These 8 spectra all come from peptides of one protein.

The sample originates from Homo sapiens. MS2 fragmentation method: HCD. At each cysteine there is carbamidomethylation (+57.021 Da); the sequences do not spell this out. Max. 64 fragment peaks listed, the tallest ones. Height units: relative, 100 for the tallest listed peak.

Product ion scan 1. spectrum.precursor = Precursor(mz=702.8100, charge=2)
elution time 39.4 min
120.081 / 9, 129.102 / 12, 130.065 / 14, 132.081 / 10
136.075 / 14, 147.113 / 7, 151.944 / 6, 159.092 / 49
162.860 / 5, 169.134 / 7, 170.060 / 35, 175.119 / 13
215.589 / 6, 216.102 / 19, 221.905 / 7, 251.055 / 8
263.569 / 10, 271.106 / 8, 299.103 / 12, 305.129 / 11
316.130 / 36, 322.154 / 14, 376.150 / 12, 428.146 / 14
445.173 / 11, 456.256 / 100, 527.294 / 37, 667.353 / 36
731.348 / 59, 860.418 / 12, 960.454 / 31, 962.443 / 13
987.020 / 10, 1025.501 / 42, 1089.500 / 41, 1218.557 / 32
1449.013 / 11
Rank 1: WEETQGM[+15.9949]APPSR (90%)
Fragment assignments:
120.081 / 9 [unknown], 129.102 / 12 [unknown], 130.065 / 14 [unknown], 132.081 / 10 [unknown]
136.075 / 14 [unknown], 147.113 / 7 [unknown], 151.944 / 6 [unknown], 159.092 / 49 [imm. W]
162.860 / 5 [unknown], 169.134 / 7 [unknown], 170.060 / 35 [unknown], 175.119 / 13 [y1]
215.589 / 6 [unknown], 216.102 / 19 [unknown], 221.905 / 7 [unknown], 251.055 / 8 [unknown]
263.569 / 10 [unknown], 271.106 / 8 [unknown], 299.103 / 12 [unknown], 305.129 / 11 [unknown]
316.130 / 36 [b2], 322.154 / 14 [unknown], 376.150 / 12 [unknown], 428.146 / 14 [unknown]
445.173 / 11 [b3], 456.256 / 100 [y4], 527.294 / 37 [y5], 667.353 / 36 [y7-CH4SO]
731.348 / 59 [y7], 860.418 / 12 [unknown], 960.454 / 31 [y9], 962.443 / 13 [unknown]
987.020 / 10 [unknown], 1025.501 / 42 [y10-CH4SO], 1089.500 / 41 [y10], 1218.557 / 32 [unknown]
1449.013 / 11 [unknown]

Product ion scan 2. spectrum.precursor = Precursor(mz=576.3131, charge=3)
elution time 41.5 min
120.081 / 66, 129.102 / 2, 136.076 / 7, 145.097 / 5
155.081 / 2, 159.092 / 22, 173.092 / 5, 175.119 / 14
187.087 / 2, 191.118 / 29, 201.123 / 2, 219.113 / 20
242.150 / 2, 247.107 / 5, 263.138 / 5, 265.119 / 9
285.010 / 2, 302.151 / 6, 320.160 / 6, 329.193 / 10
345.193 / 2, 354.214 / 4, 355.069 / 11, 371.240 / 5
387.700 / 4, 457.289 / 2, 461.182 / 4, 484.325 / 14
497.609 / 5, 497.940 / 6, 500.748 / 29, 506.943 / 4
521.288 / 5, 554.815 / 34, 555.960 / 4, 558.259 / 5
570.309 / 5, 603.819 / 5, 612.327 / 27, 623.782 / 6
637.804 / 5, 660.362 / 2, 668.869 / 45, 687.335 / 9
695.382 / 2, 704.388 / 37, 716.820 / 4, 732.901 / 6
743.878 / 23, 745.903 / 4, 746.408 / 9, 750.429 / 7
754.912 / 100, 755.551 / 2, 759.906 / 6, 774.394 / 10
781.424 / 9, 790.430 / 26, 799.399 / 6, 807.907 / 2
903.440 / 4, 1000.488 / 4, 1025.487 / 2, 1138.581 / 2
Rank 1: FATALDTTRHELPVR (99%)
Fragment assignments:
120.081 / 66 [imm. F], 129.102 / 2 [unknown], 136.076 / 7 [unknown], 145.097 / 5 [internal-AT-CO]
155.081 / 2 [internal-AT-H2O], 159.092 / 22 [unknown], 173.092 / 5 [internal-AT], 175.119 / 14 [y1]
187.087 / 2 [unknown], 191.118 / 29 [a2], 201.123 / 2 [unknown], 219.113 / 20 [b2]
242.150 / 2 [unknown], 247.107 / 5 [unknown], 263.138 / 5 [unknown], 265.119 / 9 [unknown]
285.010 / 2 [unknown], 302.151 / 6 [b3-H2O], 320.160 / 6 [b3], 329.193 / 10 [unknown]
345.193 / 2 [unknown], 354.214 / 4 [y3-NH3], 355.069 / 11 [unknown], 371.240 / 5 [y3]
387.700 / 4 [unknown], 457.289 / 2 [unknown], 461.182 / 4 [unknown], 484.325 / 14 [y4]
497.609 / 5 [unknown], 497.940 / 6 [unknown], 500.748 / 29 [unknown], 506.943 / 4 [unknown]
521.288 / 5 [unknown], 554.815 / 34 [y9 2+], 555.960 / 4 [unknown], 558.259 / 5 [unknown]
570.309 / 5 [p-H2O 3+], 603.819 / 5 [y10-NH3 2+], 612.327 / 27 [y10 2+], 623.782 / 6 [unknown]
637.804 / 5 [unknown], 660.362 / 2 [y11-NH3 2+], 668.869 / 45 [y11 2+], 687.335 / 9 [unknown]
695.382 / 2 [y12-H2O 2+], 704.388 / 37 [y12 2+], 716.820 / 4 [unknown], 732.901 / 6 [unknown]
743.878 / 23 [unknown], 745.903 / 4 [y13-H2O 2+], 746.408 / 9 [unknown], 750.429 / 7 [y6]
754.912 / 100 [y13 2+], 755.551 / 2 [unknown], 759.906 / 6 [unknown], 774.394 / 10 [unknown]
781.424 / 9 [y14-H2O 2+], 790.430 / 26 [y14 2+], 799.399 / 6 [unknown], 807.907 / 2 [unknown]
903.440 / 4 [unknown], 1000.488 / 4 [unknown], 1025.487 / 2 [unknown], 1138.581 / 2 [unknown]

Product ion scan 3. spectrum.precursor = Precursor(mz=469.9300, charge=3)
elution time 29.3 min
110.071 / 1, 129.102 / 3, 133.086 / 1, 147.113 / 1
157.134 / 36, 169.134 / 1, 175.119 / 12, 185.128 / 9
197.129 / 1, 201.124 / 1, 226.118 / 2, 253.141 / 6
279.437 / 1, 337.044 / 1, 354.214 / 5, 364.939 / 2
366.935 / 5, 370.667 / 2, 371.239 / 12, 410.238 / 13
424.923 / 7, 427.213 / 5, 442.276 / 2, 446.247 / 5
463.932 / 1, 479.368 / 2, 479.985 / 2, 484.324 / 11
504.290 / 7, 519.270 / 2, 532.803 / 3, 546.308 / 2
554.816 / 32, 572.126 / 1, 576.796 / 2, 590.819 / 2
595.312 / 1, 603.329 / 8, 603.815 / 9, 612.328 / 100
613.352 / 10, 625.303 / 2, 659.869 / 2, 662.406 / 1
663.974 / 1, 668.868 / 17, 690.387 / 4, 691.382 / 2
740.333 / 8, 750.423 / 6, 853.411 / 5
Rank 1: ALDTTRHELPVR (99%)
Fragment assignments:
110.071 / 1 [imm. H], 129.102 / 3 [unknown], 133.086 / 1 [unknown], 147.113 / 1 [unknown]
157.134 / 36 [a2], 169.134 / 1 [internal-PV-CO], 175.119 / 12 [y1], 185.128 / 9 [b2]
197.129 / 1 [internal-PV], 201.124 / 1 [unknown], 226.118 / 2 [unknown], 253.141 / 6 [unknown]
279.437 / 1 [unknown], 337.044 / 1 [unknown], 354.214 / 5 [y3-NH3], 364.939 / 2 [unknown]
366.935 / 5 [unknown], 370.667 / 2 [unknown], 371.239 / 12 [y3], 410.238 / 13 [unknown]
424.923 / 7 [unknown], 427.213 / 5 [unknown], 442.276 / 2 [unknown], 446.247 / 5 [y11 3+]
463.932 / 1 [unknown], 479.368 / 2 [unknown], 479.985 / 2 [unknown], 484.324 / 11 [y4]
504.290 / 7 [y8 2+], 519.270 / 2 [b9 2+], 532.803 / 3 [unknown], 546.308 / 2 [unknown]
554.816 / 32 [y9 2+], 572.126 / 1 [unknown], 576.796 / 2 [unknown], 590.819 / 2 [unknown]
595.312 / 1 [unknown], 603.329 / 8 [unknown], 603.815 / 9 [y10-NH3 2+], 612.328 / 100 [y10 2+]
613.352 / 10 [unknown], 625.303 / 2 [unknown], 659.869 / 2 [y11-H2O 2+], 662.406 / 1 [unknown]
663.974 / 1 [unknown], 668.868 / 17 [y11 2+], 690.387 / 4 [unknown], 691.382 / 2 [unknown]
740.333 / 8 [unknown], 750.423 / 6 [y6], 853.411 / 5 [unknown]

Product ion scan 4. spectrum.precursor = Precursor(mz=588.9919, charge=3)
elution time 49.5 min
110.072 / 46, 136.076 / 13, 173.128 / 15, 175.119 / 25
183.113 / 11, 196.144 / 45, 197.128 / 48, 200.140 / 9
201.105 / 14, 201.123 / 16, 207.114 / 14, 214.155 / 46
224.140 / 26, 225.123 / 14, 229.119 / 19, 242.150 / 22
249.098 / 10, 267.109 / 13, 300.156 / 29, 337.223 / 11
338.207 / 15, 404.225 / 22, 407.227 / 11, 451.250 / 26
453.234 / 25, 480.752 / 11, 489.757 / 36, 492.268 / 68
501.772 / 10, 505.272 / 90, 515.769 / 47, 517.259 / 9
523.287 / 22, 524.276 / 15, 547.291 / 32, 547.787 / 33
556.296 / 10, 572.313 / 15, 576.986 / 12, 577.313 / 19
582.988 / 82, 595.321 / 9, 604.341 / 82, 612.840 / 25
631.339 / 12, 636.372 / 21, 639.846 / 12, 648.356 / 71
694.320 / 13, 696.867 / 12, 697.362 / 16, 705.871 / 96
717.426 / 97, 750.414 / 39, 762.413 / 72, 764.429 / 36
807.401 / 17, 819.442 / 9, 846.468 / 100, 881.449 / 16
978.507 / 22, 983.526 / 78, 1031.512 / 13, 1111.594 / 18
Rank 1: QLLDALQHELVTTQR (99%)
Fragment assignments:
110.072 / 46 [imm. H], 136.076 / 13 [unknown], 173.128 / 15 [internal-VT-CO], 175.119 / 25 [y1]
183.113 / 11 [internal-VT-H2O], 196.144 / 45 [unknown], 197.128 / 48 [unknown], 200.140 / 9 [unknown]
201.105 / 14 [unknown], 201.123 / 16 [internal-VT], 207.114 / 14 [unknown], 214.155 / 46 [a2]
224.140 / 26 [b2-H2O], 225.123 / 14 [b2-NH3], 229.119 / 19 [internal-LD], 242.150 / 22 [b2]
249.098 / 10 [internal-HE-H2O], 267.109 / 13 [internal-HE], 300.156 / 29 [internal-LDA], 337.223 / 11 [b3-H2O]
338.207 / 15 [b3-NH3], 404.225 / 22 [y3], 407.227 / 11 [unknown], 451.250 / 26 [b8-H2O 2+]
453.234 / 25 [b4-NH3], 480.752 / 11 [unknown], 489.757 / 36 [unknown], 492.268 / 68 [y8 2+]
501.772 / 10 [unknown], 505.272 / 90 [y4], 515.769 / 47 [b9-H2O 2+], 517.259 / 9 [unknown]
523.287 / 22 [b5-H2O], 524.276 / 15 [b5-NH3], 547.291 / 32 [y9-H2O 2+], 547.787 / 33 [y9-NH3 2+]
556.296 / 10 [y9 2+], 572.313 / 15 [b10-H2O 2+], 576.986 / 12 [unknown], 577.313 / 19 [unknown]
582.988 / 82 [p-H2O 3+], 595.321 / 9 [unknown], 604.341 / 82 [y5], 612.840 / 25 [y10 2+]
631.339 / 12 [unknown], 636.372 / 21 [b6-H2O], 639.846 / 12 [y11-NH3 2+], 648.356 / 71 [y11 2+]
694.320 / 13 [unknown], 696.867 / 12 [y12-H2O 2+], 697.362 / 16 [y12-NH3 2+], 705.871 / 96 [y12 2+]
717.426 / 97 [y6], 750.414 / 39 [unknown], 762.413 / 72 [y13 2+], 764.429 / 36 [b7-H2O]
807.401 / 17 [unknown], 819.442 / 9 [unknown], 846.468 / 100 [y7], 881.449 / 16 [unknown]
978.507 / 22 [unknown], 983.526 / 78 [y8], 1031.512 / 13 [b9-NH3], 1111.594 / 18 [y9]

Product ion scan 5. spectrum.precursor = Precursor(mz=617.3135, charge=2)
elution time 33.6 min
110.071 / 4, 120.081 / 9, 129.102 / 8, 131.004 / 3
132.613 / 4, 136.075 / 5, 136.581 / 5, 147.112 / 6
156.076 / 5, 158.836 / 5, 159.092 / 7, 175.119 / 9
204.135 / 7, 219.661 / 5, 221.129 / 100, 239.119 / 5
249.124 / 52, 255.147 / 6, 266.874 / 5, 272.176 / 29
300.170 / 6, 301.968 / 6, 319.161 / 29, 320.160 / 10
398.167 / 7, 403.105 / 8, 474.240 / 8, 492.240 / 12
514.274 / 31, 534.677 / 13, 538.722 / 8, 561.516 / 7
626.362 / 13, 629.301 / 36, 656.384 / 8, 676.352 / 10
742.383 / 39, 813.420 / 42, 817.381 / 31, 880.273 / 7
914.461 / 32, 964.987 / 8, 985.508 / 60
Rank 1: TFATALDTTRH (99%)
Fragment assignments:
110.071 / 4 [imm. H], 120.081 / 9 [imm. F], 129.102 / 8 [unknown], 131.004 / 3 [unknown]
132.613 / 4 [unknown], 136.075 / 5 [unknown], 136.581 / 5 [unknown], 147.112 / 6 [unknown]
156.076 / 5 [y1], 158.836 / 5 [unknown], 159.092 / 7 [unknown], 175.119 / 9 [unknown]
204.135 / 7 [unknown], 219.661 / 5 [unknown], 221.129 / 100 [a2], 239.119 / 5 [unknown]
249.124 / 52 [b2], 255.147 / 6 [unknown], 266.874 / 5 [unknown], 272.176 / 29 [unknown]
300.170 / 6 [unknown], 301.968 / 6 [unknown], 319.161 / 29 [unknown], 320.160 / 10 [b3]
398.167 / 7 [unknown], 403.105 / 8 [unknown], 474.240 / 8 [b5-H2O], 492.240 / 12 [b5]
514.274 / 31 [y4], 534.677 / 13 [unknown], 538.722 / 8 [unknown], 561.516 / 7 [unknown]
626.362 / 13 [unknown], 629.301 / 36 [y5], 656.384 / 8 [unknown], 676.352 / 10 [unknown]
742.383 / 39 [y6], 813.420 / 42 [y7], 817.381 / 31 [unknown], 880.273 / 7 [unknown]
914.461 / 32 [y8], 964.987 / 8 [unknown], 985.508 / 60 [y9]

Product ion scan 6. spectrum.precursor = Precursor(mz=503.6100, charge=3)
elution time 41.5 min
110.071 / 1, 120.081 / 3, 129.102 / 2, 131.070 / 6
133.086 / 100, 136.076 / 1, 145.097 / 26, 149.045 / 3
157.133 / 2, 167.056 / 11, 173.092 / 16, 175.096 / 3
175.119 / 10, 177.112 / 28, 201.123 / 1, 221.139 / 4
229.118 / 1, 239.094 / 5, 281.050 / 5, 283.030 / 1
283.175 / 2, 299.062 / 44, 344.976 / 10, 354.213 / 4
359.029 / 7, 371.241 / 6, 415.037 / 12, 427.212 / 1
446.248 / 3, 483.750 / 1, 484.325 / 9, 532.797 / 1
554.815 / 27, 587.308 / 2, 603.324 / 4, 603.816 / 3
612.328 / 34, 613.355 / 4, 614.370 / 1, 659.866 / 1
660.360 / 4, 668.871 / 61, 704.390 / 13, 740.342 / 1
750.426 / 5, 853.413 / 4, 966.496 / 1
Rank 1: TALDTTRHELPVR (99%)
Fragment assignments:
110.071 / 1 [imm. H], 120.081 / 3 [unknown], 129.102 / 2 [unknown], 131.070 / 6 [unknown]
133.086 / 100 [unknown], 136.076 / 1 [unknown], 145.097 / 26 [a2], 149.045 / 3 [unknown]
157.133 / 2 [unknown], 167.056 / 11 [unknown], 173.092 / 16 [b2], 175.096 / 3 [unknown]
175.119 / 10 [y1], 177.112 / 28 [unknown], 201.123 / 1 [internal-LD-CO], 221.139 / 4 [unknown]
229.118 / 1 [internal-LD], 239.094 / 5 [unknown], 281.050 / 5 [unknown], 283.030 / 1 [unknown]
283.175 / 2 [unknown], 299.062 / 44 [unknown], 344.976 / 10 [unknown], 354.213 / 4 [y3-NH3]
359.029 / 7 [unknown], 371.241 / 6 [y3], 415.037 / 12 [unknown], 427.212 / 1 [unknown]
446.248 / 3 [y11 3+], 483.750 / 1 [unknown], 484.325 / 9 [y4], 532.797 / 1 [unknown]
554.815 / 27 [y9 2+], 587.308 / 2 [unknown], 603.324 / 4 [y10-H2O 2+], 603.816 / 3 [y10-NH3 2+]
612.328 / 34 [y10 2+], 613.355 / 4 [unknown], 614.370 / 1 [unknown], 659.866 / 1 [y11-H2O 2+]
660.360 / 4 [y11-NH3 2+], 668.871 / 61 [y11 2+], 704.390 / 13 [y12 2+], 740.342 / 1 [unknown]
750.426 / 5 [y6], 853.413 / 4 [unknown], 966.496 / 1 [unknown]

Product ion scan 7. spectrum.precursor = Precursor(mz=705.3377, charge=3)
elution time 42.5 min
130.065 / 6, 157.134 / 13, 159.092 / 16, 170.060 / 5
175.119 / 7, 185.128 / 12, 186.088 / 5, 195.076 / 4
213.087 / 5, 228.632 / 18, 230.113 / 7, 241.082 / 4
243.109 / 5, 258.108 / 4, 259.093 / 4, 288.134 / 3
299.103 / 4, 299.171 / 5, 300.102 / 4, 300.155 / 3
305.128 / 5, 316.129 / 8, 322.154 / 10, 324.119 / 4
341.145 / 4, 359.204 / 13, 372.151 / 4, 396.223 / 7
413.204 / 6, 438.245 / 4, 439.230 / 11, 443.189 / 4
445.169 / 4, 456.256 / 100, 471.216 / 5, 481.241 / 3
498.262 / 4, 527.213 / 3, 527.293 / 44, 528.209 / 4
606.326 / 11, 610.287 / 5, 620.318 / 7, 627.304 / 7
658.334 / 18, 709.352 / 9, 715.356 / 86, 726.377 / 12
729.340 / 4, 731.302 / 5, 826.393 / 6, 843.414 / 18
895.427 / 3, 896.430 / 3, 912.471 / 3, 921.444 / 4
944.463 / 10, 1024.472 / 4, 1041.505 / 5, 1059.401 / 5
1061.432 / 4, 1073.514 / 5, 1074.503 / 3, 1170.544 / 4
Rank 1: ALANQEVWEETQGMAPPSR (99%)
Fragment assignments:
130.065 / 6 [unknown], 157.134 / 13 [a2], 159.092 / 16 [imm. W], 170.060 / 5 [unknown]
175.119 / 7 [y1], 185.128 / 12 [b2], 186.088 / 5 [internal-AN], 195.076 / 4 [unknown]
213.087 / 5 [unknown], 228.632 / 18 [y4 2+], 230.113 / 7 [internal-TQ], 241.082 / 4 [internal-EE-H2O]
243.109 / 5 [internal-NQ], 258.108 / 4 [internal-QE], 259.093 / 4 [internal-EE], 288.134 / 3 [internal-WE-CO]
299.103 / 4 [unknown], 299.171 / 5 [internal-LAN], 300.102 / 4 [unknown], 300.155 / 3 [unknown]
305.128 / 5 [unknown], 316.129 / 8 [internal-WE], 322.154 / 10 [unknown], 324.119 / 4 [unknown]
341.145 / 4 [unknown], 359.204 / 13 [y3], 372.151 / 4 [internal-NQE], 396.223 / 7 [unknown]
413.204 / 6 [y8-H2O 2+], 438.245 / 4 [y4-H2O], 439.230 / 11 [y4-NH3], 443.189 / 4 [internal-ANQE]
445.169 / 4 [internal-WEE], 456.256 / 100 [y4], 471.216 / 5 [internal-NQEV], 481.241 / 3 [b5-NH3]
498.262 / 4 [b5], 527.213 / 3 [unknown], 527.293 / 44 [y5], 528.209 / 4 [unknown]
606.326 / 11 [unknown], 610.287 / 5 [b6-NH3], 620.318 / 7 [unknown], 627.304 / 7 [b6]
658.334 / 18 [y6], 709.352 / 9 [b7-NH3], 715.356 / 86 [y7], 726.377 / 12 [b7]
729.340 / 4 [unknown], 731.302 / 5 [unknown], 826.393 / 6 [y8-NH3], 843.414 / 18 [y8]
895.427 / 3 [b8-NH3], 896.430 / 3 [b8-NH3 isotope], 912.471 / 3 [unknown], 921.444 / 4 [unknown]
944.463 / 10 [y9], 1024.472 / 4 [b9-NH3], 1041.505 / 5 [b9], 1059.401 / 5 [unknown]
1061.432 / 4 [unknown], 1073.514 / 5 [y10], 1074.503 / 3 [unknown], 1170.544 / 4 [b10]

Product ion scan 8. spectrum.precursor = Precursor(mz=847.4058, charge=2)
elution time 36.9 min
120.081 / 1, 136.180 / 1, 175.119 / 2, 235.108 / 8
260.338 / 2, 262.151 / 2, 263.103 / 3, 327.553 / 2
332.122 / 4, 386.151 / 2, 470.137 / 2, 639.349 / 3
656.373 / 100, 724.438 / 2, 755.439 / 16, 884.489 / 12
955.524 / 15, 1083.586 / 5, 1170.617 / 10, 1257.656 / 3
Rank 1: DFSSSSQAEVPPSLSR (99%)
Fragment assignments:
120.081 / 1 [imm. F], 136.180 / 1 [unknown], 175.119 / 2 [y1], 235.108 / 8 [a2]
260.338 / 2 [unknown], 262.151 / 2 [y2], 263.103 / 3 [b2], 327.553 / 2 [unknown]
332.122 / 4 [b3-H2O], 386.151 / 2 [unknown], 470.137 / 2 [unknown], 639.349 / 3 [y6-NH3]
656.373 / 100 [y6], 724.438 / 2 [unknown], 755.439 / 16 [y7], 884.489 / 12 [y8]
955.524 / 15 [y9], 1083.586 / 5 [y10], 1170.617 / 10 [y11], 1257.656 / 3 [y12]

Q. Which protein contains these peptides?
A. HAUS augmin-like complex subunit 8 (HAUS8, Q9BT25).

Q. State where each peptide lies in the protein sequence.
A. TFATALDTTRH (235-245), FATALDTTRHELPVR (236-250), TALDTTRHELPVR (238-250), ALDTTRHELPVR (239-250), QLLDALQHELVTTQR (260-274), ALANQEVWEETQGMAPPSR (327-345), WEETQGMAPPSR (334-345), DFSSSSQAEVPPSLSR (389-404).

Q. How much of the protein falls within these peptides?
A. Of 410 residues, they cover 66 (16%).